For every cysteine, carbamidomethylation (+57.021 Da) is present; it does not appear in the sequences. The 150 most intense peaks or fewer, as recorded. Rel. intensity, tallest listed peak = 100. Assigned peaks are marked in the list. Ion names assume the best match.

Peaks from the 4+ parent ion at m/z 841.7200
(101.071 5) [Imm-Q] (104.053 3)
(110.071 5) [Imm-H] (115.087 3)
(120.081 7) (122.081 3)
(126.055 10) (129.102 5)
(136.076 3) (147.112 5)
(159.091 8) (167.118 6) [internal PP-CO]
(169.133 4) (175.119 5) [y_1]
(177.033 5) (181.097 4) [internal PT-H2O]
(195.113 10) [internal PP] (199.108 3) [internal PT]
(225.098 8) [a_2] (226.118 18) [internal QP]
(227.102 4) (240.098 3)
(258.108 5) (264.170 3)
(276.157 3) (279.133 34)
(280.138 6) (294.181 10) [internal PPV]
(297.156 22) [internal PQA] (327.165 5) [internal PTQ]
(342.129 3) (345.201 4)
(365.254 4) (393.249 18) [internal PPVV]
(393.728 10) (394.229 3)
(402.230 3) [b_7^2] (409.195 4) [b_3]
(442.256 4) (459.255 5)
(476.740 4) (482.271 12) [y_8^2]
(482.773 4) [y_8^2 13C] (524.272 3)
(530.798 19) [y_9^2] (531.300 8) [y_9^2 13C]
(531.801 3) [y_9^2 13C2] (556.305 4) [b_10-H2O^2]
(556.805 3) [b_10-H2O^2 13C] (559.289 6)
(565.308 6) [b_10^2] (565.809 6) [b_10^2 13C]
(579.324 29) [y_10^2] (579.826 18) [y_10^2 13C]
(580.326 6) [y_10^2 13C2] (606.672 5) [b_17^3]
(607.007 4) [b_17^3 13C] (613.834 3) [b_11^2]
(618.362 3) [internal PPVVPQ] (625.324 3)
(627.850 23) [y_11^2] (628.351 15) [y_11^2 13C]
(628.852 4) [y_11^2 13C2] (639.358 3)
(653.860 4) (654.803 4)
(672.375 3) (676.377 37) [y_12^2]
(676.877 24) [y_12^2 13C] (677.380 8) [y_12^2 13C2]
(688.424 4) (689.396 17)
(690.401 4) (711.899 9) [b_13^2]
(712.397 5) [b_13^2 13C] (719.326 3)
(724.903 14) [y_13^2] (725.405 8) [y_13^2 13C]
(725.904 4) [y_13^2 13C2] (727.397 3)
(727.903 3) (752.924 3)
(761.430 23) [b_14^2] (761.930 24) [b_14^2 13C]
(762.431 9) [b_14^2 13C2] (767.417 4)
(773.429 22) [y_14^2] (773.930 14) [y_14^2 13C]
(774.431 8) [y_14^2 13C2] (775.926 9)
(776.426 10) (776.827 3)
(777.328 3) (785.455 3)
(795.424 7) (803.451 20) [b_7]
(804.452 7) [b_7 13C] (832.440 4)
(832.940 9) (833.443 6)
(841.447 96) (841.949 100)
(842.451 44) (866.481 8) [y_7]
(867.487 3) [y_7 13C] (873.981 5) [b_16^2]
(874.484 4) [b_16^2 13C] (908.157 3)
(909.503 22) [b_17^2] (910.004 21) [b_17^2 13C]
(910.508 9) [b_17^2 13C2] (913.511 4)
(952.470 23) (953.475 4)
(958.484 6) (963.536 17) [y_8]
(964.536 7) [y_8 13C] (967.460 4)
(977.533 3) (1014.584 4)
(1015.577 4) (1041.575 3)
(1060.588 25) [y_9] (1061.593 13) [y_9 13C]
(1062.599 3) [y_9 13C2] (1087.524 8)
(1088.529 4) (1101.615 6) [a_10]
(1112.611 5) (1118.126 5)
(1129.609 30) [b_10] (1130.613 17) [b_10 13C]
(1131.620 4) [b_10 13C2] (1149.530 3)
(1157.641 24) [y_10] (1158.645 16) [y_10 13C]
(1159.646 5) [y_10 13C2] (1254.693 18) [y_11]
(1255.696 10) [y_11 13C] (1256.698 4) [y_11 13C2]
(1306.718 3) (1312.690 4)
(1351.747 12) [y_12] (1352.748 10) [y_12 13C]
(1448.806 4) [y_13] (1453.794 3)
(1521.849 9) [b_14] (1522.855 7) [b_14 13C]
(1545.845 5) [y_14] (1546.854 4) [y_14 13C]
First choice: DHRPALLPTQPPVVPQAPPPPPPPPQQQPIR isolated at M+1
Probability correct: 90%
Close rivals: -
Modifications: none | Theoretical neutral mass: 3361.8411 Da | Backbone bonds with an ion: 16 of 30 | From protein: RNA-binding protein 33 (RBM33, Q96EV2) | Protein positions: 303-333 | Protein's organism: Homo sapiens | Neutral mass: 3362.851 Da (M+1 peak)

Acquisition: The sample was obtained from Homo sapiens. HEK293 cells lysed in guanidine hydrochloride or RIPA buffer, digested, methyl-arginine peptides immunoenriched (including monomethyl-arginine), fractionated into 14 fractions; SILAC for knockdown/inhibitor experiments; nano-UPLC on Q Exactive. Sample details: strain: HEK293; material: cells; extract: total proteome; method: SILAC labelling; fraction: 01. The enzyme used for digestion was trypsin. The technique used to fragment the peptides was HCD.